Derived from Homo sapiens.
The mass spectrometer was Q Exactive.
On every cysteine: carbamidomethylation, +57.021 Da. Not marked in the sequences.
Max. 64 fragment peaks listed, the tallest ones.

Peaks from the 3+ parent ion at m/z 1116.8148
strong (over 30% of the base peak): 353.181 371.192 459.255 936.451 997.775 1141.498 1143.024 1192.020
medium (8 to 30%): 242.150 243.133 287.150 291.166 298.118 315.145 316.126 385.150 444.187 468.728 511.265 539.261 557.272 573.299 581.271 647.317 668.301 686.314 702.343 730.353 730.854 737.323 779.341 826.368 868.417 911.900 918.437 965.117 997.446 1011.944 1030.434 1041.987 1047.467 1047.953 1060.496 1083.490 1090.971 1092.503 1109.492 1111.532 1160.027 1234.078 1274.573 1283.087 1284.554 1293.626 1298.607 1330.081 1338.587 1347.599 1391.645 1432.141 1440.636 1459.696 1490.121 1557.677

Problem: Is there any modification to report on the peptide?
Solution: Yes; phosphorylation on S6, phosphorylation on S18 and oxidation on M21.

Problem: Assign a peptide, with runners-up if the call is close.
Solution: EIQWES(+79.97)LTTSAAEGAHPS(+79.97)PLM(+15.99)PHENPASGK, 95%

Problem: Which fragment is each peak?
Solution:
- 291.166: y3
- 459.255: y5
- 573.299: y6
- 287.150: y6 2+
- 702.343: y7
- 936.451: y9
- 468.728: y9 2+
- 1083.490: y10
- 1293.626: y12
- 647.317: y12 2+
- 1557.677: y14
- 779.341: y14 2+
- 911.900: y17 2+
- 1011.944: y19 2+
- 1047.467: y20 2+
- 1090.971: y21 2+
- 1141.498: y22 2+
- 1192.020: y23 2+
- 243.133: b2
- 371.192: b3
- 557.272: b4
- 686.314: b5
- 918.437: y9-H2O
- 1459.696: y14-H3PO4
- 730.353: y14-H3PO4 2+
- 1041.987: y21-H3PO4 2+
- 1092.503: y22-H3PO4 2+
- 1109.492: y22-CH4SO 2+
- 1143.024: y23-H3PO4 2+
- 1160.027: y23-CH4SO 2+
- 1347.599: y26-H3PO4 2+
- 1440.636: y27-H3PO4 2+
- 353.181: b3-H2O
- 539.261: b4-H2O
- 668.301: b5-H2O
- 868.417: b7-H3PO4
- 242.150: internal IQ
- 298.118: internal WE-H2O
- 315.145: internal QW
- 316.126: internal WE
- 444.187: internal QWE
- 730.854: y14-H3PO4 2+ M+1
- 1047.953: y20 2+ M+1

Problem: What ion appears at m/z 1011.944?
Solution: m/z 1011.944, ion y19 2+, the last 19 residues (AEGAHPSPLMPHENPASGK), charge 2+.

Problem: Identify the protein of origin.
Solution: G-protein coupled receptor 143 (GPR143, P51810), residues 326 to 355.

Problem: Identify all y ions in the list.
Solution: y3, y5, y6, y7, y9, y10, y12, y14, y17, y19, y20, y21, y22 and y23.

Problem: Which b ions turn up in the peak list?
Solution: b2, b3, b4 and b5.